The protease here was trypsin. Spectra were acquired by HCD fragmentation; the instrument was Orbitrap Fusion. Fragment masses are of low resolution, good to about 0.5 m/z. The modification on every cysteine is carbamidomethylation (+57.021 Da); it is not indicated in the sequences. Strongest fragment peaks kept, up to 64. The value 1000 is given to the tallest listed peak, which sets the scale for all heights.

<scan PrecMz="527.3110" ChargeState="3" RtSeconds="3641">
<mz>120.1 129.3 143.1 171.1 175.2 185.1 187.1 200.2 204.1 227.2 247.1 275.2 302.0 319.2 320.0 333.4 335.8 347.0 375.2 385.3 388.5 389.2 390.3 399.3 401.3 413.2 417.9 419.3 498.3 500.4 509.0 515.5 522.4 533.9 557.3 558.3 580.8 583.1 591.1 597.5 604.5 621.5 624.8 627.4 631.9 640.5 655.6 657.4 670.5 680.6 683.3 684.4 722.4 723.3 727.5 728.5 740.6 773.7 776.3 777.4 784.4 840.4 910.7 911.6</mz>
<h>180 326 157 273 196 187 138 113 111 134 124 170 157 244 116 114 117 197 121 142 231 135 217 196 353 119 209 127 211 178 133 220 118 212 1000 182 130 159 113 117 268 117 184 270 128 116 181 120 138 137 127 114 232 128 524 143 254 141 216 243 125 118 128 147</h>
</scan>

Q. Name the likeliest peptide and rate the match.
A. EGLKQALIGIGVPER, very high, 99%

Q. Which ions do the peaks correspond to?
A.
175.2	y1
401.3	y3
500.4	y4
557.3	y5
670.5	y6
727.5	y7
187.1	b2
627.4	b6
910.7	b9
558.3	y5+i
728.5	y7+i

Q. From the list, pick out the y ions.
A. y1, y3, y4, y5, y6 and y7.

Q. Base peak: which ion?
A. At m/z 557.3: y5, corresponding to the last 5 residues (GVPER), charge 1+.